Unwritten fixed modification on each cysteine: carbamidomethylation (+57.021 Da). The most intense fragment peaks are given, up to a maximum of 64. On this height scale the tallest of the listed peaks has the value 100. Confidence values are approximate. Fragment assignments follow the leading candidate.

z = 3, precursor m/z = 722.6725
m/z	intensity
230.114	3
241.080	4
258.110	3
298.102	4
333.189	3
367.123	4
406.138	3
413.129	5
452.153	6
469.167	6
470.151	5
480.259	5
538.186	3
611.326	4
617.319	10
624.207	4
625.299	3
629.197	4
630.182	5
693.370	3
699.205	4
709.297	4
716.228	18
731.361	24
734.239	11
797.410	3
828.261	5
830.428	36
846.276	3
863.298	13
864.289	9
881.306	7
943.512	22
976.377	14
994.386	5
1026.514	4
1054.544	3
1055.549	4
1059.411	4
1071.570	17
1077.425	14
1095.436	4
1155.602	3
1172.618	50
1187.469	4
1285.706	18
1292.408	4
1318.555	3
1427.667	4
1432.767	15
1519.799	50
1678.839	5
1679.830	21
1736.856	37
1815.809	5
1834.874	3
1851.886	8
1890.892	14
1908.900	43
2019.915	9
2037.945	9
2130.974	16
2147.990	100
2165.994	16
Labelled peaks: 230.11 (a_2), 241.08 (b_2-NH3), 258.11 (b_2), 298.10 (b_3-NH3), 333.19 (y_2), 413.13 (b_4-NH3), 469.17 (b_5-H2O), 470.15 (b_5-NH3), 480.26 (y_3), 617.32 (y_4), 629.20 (b_6-H2O), 630.18 (b_6-NH3), 716.23 (b_7-H2O), 731.36 (y_5), 734.24 (b_7), 830.43 (y_6), 863.30 (b_8-H2O), 881.31 (b_8), 943.51 (y_7), 976.38 (b_9-H2O), 994.39 (b_9), 1054.54 (y_8-NH3), 1055.55 (y_8-NH3 iso1), 1071.57 (y_8), 1077.43 (b_10-H2O), 1095.44 (b_10), 1172.62 (y_9), 1285.71 (y_10), 1432.77 (y_11), 1519.80 (y_12), 1679.83 (y_13), 1736.86 (y_14), 1815.81 (b_16-H2O), 1851.89 (y_15), 1890.89 (y_16-H2O), 1908.90 (y_16), 2037.95 (y_17), 2165.99 (precursor)
Putative peptide: QEGDGCSFITQLVNHFWK (very strong)
Modified residues: only the fixed ones; Elemental formula: C97H140N26O29S; Monoisotopic mass: 2165.0000 Da; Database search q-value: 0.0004; Species: Mus musculus; Stretches of unproven order: W17-K18

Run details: The analysed material came from Mus musculus. Protein digestion was performed with trypsin. Instrument of acquisition: timsTOF Pro. The software merged each recognised isotope cluster into one peak at charge 1.